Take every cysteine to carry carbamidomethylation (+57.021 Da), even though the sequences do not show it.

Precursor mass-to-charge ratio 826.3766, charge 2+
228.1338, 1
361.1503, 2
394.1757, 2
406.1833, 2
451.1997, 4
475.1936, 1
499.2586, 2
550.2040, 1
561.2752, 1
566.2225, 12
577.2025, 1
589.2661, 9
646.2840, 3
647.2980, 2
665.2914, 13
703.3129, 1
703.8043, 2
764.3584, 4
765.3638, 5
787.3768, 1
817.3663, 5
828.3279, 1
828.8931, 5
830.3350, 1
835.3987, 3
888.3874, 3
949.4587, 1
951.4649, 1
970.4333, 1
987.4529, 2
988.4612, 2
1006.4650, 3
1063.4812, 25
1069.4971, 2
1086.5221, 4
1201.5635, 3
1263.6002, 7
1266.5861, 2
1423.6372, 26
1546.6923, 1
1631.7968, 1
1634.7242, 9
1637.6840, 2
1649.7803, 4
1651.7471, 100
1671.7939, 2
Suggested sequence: DICK(+72.02)GGNAVVDGCSK (prob. 0.75)
Observed mass: 1650.739 Da
Ions assigned:
  394.1757 y_3
  451.1997 y_4
  566.2225 y_5
  665.2914 y_6
  764.3584 y_7
  835.3987 y_8
  949.4587 y_9
  1006.4650 y_10
  1063.4812 y_11
  1263.6002 y_12
  1423.6372 y_13
  589.2661 b_4
  646.2840 b_5
  703.3129 b_6
  817.3663 b_7
  888.3874 b_8
  987.4529 b_9
  1086.5221 b_10
  1201.5635 b_11
  988.4612 y_10-H2O
  703.8043 y_13-NH3++
  970.4333 b_9-NH3
  1069.4971 b_10-NH3
  361.1503 a_3
  1651.7471 p
  475.1936 internal CK(+72.02)GG

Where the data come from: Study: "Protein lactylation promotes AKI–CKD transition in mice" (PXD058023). Sample source (organism): Mus musculus. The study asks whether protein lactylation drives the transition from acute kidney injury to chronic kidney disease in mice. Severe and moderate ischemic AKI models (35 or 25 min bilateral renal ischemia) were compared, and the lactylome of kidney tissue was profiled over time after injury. Conditions of this sample: material: kidney. Proteolytic enzyme: trypsin. The peptides were measured on timsTOF Pro. Charge deconvolution was applied to those fragments whose charge was readable.